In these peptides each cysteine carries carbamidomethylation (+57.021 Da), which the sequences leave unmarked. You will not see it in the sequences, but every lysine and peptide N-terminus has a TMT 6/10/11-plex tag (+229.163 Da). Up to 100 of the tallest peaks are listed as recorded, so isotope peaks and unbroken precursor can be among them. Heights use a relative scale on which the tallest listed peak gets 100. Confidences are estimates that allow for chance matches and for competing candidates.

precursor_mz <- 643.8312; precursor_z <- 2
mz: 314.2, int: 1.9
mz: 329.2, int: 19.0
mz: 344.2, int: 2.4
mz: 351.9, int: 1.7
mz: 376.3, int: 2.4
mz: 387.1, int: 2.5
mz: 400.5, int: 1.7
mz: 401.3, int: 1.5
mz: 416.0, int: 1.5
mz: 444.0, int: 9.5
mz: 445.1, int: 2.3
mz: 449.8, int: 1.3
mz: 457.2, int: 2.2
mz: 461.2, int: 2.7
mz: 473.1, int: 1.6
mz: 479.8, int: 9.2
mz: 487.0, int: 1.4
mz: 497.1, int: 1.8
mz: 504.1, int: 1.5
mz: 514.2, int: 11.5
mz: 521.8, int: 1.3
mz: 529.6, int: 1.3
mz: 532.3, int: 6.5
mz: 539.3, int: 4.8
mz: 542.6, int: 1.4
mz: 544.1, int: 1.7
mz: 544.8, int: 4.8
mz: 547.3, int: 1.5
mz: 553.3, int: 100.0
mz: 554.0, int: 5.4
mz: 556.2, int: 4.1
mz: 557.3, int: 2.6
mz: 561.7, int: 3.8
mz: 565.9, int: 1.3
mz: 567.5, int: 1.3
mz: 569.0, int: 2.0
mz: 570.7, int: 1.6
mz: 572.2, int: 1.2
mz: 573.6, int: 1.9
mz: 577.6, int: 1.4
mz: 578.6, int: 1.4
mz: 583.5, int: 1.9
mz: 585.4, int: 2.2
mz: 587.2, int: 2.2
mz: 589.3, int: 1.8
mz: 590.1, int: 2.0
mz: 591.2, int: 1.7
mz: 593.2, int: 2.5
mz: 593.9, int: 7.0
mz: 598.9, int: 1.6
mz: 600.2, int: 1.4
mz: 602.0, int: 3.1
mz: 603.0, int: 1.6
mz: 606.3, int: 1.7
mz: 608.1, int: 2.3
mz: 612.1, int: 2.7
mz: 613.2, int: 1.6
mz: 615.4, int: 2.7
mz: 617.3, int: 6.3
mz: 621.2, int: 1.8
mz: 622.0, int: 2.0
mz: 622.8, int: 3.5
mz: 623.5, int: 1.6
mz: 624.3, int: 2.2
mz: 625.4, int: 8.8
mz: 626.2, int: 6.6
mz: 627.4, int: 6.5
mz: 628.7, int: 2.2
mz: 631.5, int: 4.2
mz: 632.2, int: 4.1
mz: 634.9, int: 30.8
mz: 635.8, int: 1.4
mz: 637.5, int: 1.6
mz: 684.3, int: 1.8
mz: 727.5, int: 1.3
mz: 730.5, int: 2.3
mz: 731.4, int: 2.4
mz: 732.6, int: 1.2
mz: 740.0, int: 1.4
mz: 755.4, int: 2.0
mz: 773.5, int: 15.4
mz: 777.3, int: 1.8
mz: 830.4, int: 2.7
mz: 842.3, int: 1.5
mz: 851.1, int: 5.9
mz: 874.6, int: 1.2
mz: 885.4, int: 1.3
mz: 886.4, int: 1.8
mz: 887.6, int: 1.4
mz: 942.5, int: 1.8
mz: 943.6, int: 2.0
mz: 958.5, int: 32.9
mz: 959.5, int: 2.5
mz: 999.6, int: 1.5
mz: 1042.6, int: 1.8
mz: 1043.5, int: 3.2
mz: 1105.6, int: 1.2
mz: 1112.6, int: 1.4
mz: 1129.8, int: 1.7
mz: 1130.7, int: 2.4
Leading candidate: SQSIQGQFY, 99%
Monoisotopic mass: 1285.6506 Da
Precursor mass error: -2.1 ppm
Intensity explained: 30%
Backbone bonds with an ion: 4 of 8
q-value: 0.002
Cleavage: one end was not made by the enzyme
Residues the ladder does not order: S1-S3, I4-Q5, F8-Y9
Fragment assignments:
329.2	y_2
457.2	y_3
514.2	y_4
532.3	b_3
624.3	y_5-H2O
625.4	y_5-NH3
634.9	parent-H2O^2
773.5	b_5
830.4	b_6
958.5	b_7
959.5	b_7 13C

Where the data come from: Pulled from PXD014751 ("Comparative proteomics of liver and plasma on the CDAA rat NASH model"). The sample was taken from Rattus norvegicus. Conditions of this sample: strain: Han Wistar (RjHan:WI); time: 12 weeks on diet; diet: CDAA and CSAA animals mixed in one TMT plex. enzyme=trypsin. Tandem mass spectra were obtained on Orbitrap Fusion Lumos by means of CID fragmentation. Fragment m/z values are accurate only to about 0.5.